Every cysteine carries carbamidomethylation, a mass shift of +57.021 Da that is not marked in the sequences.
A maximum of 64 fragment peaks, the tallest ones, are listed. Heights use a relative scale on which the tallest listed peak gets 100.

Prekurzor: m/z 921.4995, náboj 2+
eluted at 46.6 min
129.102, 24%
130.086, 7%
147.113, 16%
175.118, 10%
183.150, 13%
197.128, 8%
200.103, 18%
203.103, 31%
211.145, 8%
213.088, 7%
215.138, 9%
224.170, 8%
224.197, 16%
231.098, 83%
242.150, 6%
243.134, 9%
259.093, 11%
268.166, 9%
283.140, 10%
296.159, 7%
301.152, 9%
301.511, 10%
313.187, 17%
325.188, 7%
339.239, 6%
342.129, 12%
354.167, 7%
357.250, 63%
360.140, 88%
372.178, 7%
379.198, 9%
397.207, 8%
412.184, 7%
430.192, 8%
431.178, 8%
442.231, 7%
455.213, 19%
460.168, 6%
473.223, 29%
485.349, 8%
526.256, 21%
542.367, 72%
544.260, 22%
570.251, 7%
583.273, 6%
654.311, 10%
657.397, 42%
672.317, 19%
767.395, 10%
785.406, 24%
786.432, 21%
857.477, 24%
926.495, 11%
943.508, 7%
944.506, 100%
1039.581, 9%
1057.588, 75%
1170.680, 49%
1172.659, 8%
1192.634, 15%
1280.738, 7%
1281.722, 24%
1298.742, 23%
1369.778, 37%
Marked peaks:
y1-H2O+: 129.102
y1-NH3+: 130.086
y1+: 147.113
PI-CO internal: 183.150
AQ internal: 200.103
a2+: 203.103
PI internal: 211.145
b2-H2O+: 213.088
EL-CO internal: 215.138
b2+: 231.098
QL internal: 242.150
EL internal: 243.134
EE internal: 259.093
N[+0.9840]GK internal: 301.152
LAQ internal: 313.187
y3-H2O+: 339.239
b3-H2O+: 342.129
EEL-H2O internal: 354.167
y3+: 357.250
b3+: 360.140
EEL internal: 372.178
EN[+0.9840]GK internal: 430.192
ELAQ internal: 442.231
b4-H2O+: 455.213
b4+: 473.223
y4+: 485.349
b5-H2O+: 526.256
y5+: 542.367
b5+: 544.260
b6-H2O+: 654.311
y6+: 657.397
b6+: 672.317
b7-H2O+: 767.395
b7+: 785.406
y7+: 786.432
y8+: 857.477
y9-H2O+: 926.495
y9+: 944.506
y10-H2O+: 1039.581
y10+: 1057.588
y11+: 1170.680
y12-H2O+: 1280.738
y12-NH3+: 1281.722
y12+: 1298.742
y13+: 1369.778
Best candidate: TEELAQLISAEN[+0.9840]GKPIK
Certainty: moderate, 65%
Runners-up: TEEIAQLISAEN[+0.9840]GKPIK - very weak, 35%

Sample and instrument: The sample comes from Streptomyces peucetius subsp. caesius. Biomass lysed in SDS buffer, chloroform-methanol precipitation, RapiGest, DTT/iodoacetamide, trypsin digestion, StageTip C18 desalting; nanoLC (HSS T3 C18) on Q Exactive HF, positive DDA, MaxQuant LFQ. The digesting enzyme was trypsin. MS2 spectra: HCD, acquired on Q Exactive HF.